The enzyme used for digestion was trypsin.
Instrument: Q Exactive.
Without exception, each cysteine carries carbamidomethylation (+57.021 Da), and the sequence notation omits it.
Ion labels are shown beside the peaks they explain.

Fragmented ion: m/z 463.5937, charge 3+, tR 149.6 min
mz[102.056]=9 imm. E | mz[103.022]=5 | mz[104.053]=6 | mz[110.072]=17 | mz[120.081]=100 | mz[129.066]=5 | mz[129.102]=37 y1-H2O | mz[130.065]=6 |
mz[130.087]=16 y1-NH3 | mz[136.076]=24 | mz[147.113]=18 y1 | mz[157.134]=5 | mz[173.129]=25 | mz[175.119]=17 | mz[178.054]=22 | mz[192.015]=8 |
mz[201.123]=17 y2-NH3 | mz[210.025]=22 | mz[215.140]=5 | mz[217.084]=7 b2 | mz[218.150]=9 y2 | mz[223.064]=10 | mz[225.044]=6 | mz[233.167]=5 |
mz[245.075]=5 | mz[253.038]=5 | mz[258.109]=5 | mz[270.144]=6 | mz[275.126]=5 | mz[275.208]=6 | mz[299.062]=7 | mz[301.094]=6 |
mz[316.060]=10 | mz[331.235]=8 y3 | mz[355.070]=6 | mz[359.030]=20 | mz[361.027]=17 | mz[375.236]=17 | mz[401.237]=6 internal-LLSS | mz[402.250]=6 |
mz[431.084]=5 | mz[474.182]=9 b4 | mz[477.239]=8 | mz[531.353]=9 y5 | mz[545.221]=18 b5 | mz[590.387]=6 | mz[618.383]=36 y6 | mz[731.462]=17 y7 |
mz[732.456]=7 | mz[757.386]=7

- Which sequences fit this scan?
  1. TDEQALLSSILAK (very high, 99%)